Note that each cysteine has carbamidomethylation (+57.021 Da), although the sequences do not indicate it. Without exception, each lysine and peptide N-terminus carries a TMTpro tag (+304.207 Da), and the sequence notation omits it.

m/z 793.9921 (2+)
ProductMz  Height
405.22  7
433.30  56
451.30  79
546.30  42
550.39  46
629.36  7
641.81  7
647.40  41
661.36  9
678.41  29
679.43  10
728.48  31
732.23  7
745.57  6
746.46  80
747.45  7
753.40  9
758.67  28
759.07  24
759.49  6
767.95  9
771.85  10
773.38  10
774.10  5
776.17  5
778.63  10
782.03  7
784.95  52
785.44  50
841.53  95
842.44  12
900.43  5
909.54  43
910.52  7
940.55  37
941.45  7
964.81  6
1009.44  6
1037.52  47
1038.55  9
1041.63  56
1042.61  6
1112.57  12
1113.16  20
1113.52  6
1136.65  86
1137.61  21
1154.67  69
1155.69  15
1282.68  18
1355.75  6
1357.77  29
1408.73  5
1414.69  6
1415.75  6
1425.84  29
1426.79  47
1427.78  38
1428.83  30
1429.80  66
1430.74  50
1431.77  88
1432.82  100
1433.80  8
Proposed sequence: QLTVYQVK
Posterior probability: 99%
PTMs: only the fixed ones
Molecular formula: C61[13C]14H125N13[15N]4O19
Theoretical neutral mass: 1585.9689 Da
Precursor error: +0.5 ppm
Explained intensity: 57%
Cleavages seen: 7 of 7
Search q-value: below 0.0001
Neutral mass: 1585.970 Da
Residues whose order the peaks leave open: none
Fragment matches: 841.53: y4 | 1136.65: b7 | 746.46: b4 | 451.30: y1 | 1154.67: y7 | 1041.63: y6 | 433.30: b1 | 784.95: prec-H2O++ | 1037.52: b6 | 550.39: y2 | 909.54: b5 | 546.30: b2 | 647.40: b3 | 940.55: y5 | 728.48: b4-H2O | 678.41: y3 | 1137.61: b7 M+1 | 1155.69: y7 M+1 | 842.44: y4 M+1 | 679.43: y3 M+1 | 661.36: y3-NH3 | 1038.55: b6 M+1 | 629.36: b3-H2O | 405.22: a1 | 941.45: y5 M+1 | 910.52: b5 M+1 | 747.45: b4 M+1 | 1042.61: y6 M+1

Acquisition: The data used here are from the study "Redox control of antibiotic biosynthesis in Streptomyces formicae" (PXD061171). Species of origin: Streptomyces formicae. Conditions of this sample: material: whole-cell biomass; medium: SFM agar; time: 5 days growth. The protease used was trypsin. The peptide ions were fragmented by CID; the mass spectrometer was Orbitrap Eclipse. Low-resolution MS/MS; allow 0.5 m/z on fragment masses.